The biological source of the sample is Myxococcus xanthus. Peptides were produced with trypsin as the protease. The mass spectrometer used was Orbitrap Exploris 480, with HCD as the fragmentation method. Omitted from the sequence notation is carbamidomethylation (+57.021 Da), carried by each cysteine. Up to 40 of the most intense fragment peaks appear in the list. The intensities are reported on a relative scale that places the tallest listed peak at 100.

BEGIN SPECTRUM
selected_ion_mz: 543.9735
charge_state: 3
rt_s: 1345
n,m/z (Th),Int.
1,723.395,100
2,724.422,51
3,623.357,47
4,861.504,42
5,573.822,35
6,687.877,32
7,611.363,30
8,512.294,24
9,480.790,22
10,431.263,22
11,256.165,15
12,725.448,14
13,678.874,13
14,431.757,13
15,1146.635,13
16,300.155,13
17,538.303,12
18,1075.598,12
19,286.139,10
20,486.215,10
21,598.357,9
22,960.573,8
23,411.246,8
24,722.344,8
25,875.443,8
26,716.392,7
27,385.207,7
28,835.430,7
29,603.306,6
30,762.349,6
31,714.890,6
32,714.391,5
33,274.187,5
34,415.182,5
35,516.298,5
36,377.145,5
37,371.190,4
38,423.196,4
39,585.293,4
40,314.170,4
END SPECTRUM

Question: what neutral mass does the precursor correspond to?
1628.899 Da, from (m/z − 1.00728) × 3.

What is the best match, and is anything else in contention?
  ALAEVADVHLVTHVR (prob. 99%)

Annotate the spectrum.
723.40 -> y13 2+, 623.36 -> y11 2+, 861.50 -> y7, 573.82 -> y10 2+, 687.88 -> y12 2+, 611.36 -> y5, 512.29 -> y4, 480.79 -> y8 2+, 256.17 -> b3, 1146.64 -> y10, 300.16 -> int. AEV, 538.30 -> y9 2+, 1075.60 -> y9, 286.14 -> int. VAD, 960.57 -> y8, 411.25 -> y3, 385.21 -> b4, 714.89 -> y13-H2O 2+ isotope, 714.39 -> y13-H2O 2+, 274.19 -> y2, 415.18 -> int. EVAD, 371.19 -> int. AEVA, 423.20 -> int. ADVH, 314.17 -> int. LAE

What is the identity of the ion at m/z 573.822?
The peak at m/z 573.822 comes from y10 2+, that is, the last 10 residues (ADVHLVTHVR), charge 2+.